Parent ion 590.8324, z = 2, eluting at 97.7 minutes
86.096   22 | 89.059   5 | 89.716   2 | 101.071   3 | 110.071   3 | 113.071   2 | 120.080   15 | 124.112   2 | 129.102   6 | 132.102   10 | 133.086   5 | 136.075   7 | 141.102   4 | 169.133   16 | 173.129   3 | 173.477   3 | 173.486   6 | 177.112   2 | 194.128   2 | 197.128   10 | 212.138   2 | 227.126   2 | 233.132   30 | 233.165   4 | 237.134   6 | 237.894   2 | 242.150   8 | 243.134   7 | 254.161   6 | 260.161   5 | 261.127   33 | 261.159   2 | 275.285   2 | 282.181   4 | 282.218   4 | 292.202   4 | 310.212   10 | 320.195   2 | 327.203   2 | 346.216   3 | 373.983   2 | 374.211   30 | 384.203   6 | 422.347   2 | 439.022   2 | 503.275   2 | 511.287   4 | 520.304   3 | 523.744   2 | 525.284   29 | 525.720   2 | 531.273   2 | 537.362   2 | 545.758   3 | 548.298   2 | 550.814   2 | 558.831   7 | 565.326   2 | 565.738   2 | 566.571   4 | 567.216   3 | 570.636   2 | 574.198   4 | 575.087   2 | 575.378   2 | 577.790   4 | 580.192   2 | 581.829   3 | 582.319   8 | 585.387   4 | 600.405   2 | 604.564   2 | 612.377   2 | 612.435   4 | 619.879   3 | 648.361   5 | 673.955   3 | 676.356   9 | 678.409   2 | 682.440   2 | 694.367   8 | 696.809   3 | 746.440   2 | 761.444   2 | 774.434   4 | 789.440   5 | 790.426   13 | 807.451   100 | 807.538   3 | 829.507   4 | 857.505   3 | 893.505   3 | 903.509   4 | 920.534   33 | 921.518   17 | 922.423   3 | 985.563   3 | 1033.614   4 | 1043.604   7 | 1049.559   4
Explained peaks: 86.10 -> immonium L/I, 101.07 -> immonium Q, 120.08 -> immonium F, 132.10 -> y(1), 197.13 -> b(2)-64, 233.13 -> a(2), 242.15 -> y(2)-18, 243.13 -> y(2)-17, 254.16 -> internal PR, 260.16 -> y(2), 261.13 -> b(2), 310.21 -> b(3)-64, 346.22 -> a(3), 374.21 -> b(3), 525.28 -> b(8)(2+), 548.30 -> internal PRFF, 558.83 -> parent-64(2+), 581.83 -> parent-18(2+), 582.32 -> parent-17(2+), 676.36 -> internal PRFFQ, 746.44 -> a(6), 774.43 -> b(6), 790.43 -> y(6)-17, 807.45 -> y(6), 857.51 -> b(7)-64, 920.53 -> y(7), 985.56 -> b(8)-64, 1033.61 -> y(8), 1049.56 -> b(8)
Putative peptide: M[Oxidation]LLPRFFQL
Probability correct: 99%
Alternative assignments: none close
Elemental formula: C57H89N13O12S; Theoretical neutral mass: 1179.6474 Da; Error: +2.4 ppm; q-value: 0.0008; Source protein: Serine/threonine-protein phosphatase 4 regulatory subunit 1 (PPP4R1, Q8TF05); Position in protein: 252-260; Neutral mass: 1179.650 Da; Order taken from the database: P4-F6

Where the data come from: Species of origin: Homo sapiens. The sample: run type: fraction series; strain: SK-N-MC expressing HLA-A*02:01; material: cells; health: Ewing sarcoma; treatment: interferon gamma; dose: 100 IU/mL; time: 24 h; extract: HLA class I peptides (bb7.2 immunoprecipitation); fraction: 1. Digestion enzyme: none used. For these measurements the instrument was Orbitrap Fusion and fragmentation was done by HCD.